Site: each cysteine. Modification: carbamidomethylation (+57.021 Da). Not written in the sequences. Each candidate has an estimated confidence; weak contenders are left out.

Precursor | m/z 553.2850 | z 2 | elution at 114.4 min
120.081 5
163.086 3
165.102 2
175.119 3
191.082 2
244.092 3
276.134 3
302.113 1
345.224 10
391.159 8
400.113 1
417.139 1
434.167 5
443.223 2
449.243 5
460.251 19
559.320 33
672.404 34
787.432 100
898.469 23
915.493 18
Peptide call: [Carbamyl]-FQDLVDAVR
Certainty: 0.80
Competing matches: something unlisted, probability 0.20
Precursor neutral mass: 1104.555 Da
Identified fragments:
mz,ion
175.119,y1
345.224,y3
460.251,y4
559.320,y5
672.404,y6
787.432,y7
915.493,y8
191.082,b1
434.167,b3
443.223,y4-17
898.469,y8-17
449.243,y8-18^2
302.113,b2-17
417.139,b3-17
163.086,a1
244.092,internal QD
120.081,Imm-F

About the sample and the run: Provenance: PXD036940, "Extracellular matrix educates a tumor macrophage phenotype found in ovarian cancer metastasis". The origin of the sample is Homo sapiens. The sample: clinical group: ovarian cancer metastasis; extract: ECM enrichment, urea solubilization, trypsin digest. The proteins underwent trypsin digestion. These spectra were measured on Q Exactive.